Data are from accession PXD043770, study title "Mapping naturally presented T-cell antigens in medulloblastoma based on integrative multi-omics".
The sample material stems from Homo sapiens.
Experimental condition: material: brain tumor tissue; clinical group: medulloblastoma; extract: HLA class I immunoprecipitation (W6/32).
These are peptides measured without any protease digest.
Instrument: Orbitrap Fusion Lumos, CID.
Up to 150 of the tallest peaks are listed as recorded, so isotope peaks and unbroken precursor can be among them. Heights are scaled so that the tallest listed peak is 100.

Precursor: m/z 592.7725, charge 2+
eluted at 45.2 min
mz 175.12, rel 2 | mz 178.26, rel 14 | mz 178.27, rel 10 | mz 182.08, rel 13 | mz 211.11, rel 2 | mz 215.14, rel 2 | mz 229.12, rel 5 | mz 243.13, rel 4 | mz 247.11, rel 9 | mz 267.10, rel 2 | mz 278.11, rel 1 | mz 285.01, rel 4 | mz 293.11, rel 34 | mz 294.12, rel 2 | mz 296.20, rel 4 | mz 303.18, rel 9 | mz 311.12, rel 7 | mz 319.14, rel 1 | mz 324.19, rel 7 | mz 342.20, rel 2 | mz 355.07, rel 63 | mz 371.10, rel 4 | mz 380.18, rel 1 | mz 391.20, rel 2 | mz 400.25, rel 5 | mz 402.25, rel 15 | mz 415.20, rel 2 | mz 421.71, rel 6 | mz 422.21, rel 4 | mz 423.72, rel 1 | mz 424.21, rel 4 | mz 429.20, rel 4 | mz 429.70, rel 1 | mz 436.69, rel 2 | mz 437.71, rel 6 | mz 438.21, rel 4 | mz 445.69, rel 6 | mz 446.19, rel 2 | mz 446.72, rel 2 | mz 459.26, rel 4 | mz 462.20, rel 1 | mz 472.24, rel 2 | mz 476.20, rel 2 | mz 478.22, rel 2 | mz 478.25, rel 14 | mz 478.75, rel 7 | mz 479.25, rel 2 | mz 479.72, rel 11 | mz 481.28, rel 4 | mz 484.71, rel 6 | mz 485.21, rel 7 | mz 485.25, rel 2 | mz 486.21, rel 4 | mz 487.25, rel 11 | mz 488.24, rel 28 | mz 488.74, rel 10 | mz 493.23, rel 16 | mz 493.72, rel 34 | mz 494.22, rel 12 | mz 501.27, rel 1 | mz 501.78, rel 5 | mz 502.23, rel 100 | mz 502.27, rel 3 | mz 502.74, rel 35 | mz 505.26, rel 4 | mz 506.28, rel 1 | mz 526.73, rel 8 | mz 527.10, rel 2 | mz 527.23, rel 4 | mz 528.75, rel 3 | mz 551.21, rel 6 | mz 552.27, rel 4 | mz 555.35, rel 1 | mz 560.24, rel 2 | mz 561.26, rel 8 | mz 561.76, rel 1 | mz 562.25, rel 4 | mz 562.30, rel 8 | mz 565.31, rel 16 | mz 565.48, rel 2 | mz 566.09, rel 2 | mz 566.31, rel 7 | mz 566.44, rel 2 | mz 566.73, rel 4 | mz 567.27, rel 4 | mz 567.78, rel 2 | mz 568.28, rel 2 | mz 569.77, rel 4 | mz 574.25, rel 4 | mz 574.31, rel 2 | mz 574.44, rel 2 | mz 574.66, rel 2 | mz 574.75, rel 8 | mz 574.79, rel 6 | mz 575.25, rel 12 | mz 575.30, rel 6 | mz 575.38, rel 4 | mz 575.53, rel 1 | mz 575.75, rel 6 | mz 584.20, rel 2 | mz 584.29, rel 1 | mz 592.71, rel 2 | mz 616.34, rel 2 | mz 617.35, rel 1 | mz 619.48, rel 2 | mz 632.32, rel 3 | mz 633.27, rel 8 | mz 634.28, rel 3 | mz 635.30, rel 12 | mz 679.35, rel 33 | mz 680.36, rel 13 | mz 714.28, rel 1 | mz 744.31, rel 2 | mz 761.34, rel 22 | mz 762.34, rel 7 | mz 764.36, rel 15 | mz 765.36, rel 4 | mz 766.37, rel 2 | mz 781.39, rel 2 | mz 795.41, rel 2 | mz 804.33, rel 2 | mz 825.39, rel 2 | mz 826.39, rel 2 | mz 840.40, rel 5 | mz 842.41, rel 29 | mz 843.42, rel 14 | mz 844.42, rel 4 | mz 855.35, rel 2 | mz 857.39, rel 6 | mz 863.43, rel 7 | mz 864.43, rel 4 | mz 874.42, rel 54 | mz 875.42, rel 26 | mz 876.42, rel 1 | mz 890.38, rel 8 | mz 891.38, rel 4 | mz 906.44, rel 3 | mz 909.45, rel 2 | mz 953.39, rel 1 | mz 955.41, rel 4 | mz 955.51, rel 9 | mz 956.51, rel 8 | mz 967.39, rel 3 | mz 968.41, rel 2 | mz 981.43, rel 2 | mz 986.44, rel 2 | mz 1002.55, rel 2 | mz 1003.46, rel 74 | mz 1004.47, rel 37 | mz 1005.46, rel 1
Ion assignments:
mz,ion
182.08,y1+
311.12,y2+
552.27,y4+
633.27,b5+
761.34,b6+
874.42,b7+
437.71,b7++
1003.46,b8+
502.23,b8++
293.11,y2-H2O+
744.31,b6-NH3+
857.39,b7-NH3+
429.20,b7-NH3++
986.44,b8-NH3+
493.23,b8-H2O++
493.72,b8-NH3++
215.14,internal LE-CO
243.13,internal LE
486.21,internal YHGQ
294.12,y2-H2O+ M+1
429.70,b7-NH3++ M+1
438.21,b7++ M+1
494.22,b8-NH3++ M+1
502.74,b8++ M+1
634.28,b5+ M+1
762.34,b6+ M+1
875.42,b7+ M+1
876.42,b7+ M+2
1004.47,b8+ M+1
Matches:
- FYHGQQLEY - secure
PTMs: none; Share of listed intensity explained: 43%; Protein match: Adenylate cyclase type 8 (ADCY8, P40145); Residues: 913-921; Measured neutral mass: 1183.530 Da